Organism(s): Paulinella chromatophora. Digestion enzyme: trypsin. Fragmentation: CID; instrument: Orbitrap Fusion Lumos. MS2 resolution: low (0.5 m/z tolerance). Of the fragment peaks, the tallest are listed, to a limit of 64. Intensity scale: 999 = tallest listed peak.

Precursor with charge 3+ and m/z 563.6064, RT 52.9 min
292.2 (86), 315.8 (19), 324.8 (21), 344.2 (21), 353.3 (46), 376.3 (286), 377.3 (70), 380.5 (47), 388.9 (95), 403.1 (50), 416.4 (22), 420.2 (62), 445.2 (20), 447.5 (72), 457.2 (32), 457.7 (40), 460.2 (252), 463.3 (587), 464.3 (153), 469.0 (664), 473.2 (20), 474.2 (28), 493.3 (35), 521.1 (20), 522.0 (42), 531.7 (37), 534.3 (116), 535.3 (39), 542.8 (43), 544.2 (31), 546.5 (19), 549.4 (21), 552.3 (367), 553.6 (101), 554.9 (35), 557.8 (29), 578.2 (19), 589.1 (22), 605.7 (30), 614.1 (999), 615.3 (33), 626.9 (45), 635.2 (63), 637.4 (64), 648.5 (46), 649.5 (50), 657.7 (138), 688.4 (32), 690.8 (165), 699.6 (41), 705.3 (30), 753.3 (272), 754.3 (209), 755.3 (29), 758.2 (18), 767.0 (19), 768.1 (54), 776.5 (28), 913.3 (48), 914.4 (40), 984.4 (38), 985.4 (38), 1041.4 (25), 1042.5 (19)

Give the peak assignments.
292.2	b2
376.3	y1
377.3	y1 isotope
388.9	y6++
420.2	b3
457.2	b6++
460.2	y7-NH3++ or y7-H2O++
463.3	y2
464.3	y2 isotope
469.0	y7++
534.3	y3
535.3	y3 isotope
614.1	b10++
657.7	b11++
688.4	y5-NH3
690.8	y10-NH3++ or y10-H2O++
705.3	y5
753.3	b5
776.5	y6
913.3	b6
984.4	b7
1041.4	b8
1042.5	b8 isotope

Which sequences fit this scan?
YQQFWC(+57.02)AGNASK(+229.16) - 0.99

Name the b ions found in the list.
b2, b3, b5, b6, b7, b8, b10 and b11.

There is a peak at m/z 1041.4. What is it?
The peak at m/z 1041.4 is assigned to b8, which represents the first 8 residues (YQQFWCAG), charge 1+.

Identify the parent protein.
fructose-bisphosphate aldolase (cbbA, B1X5P7), residues 320 to 331; the same sequence is also encoded elsewhere (other genes: 1).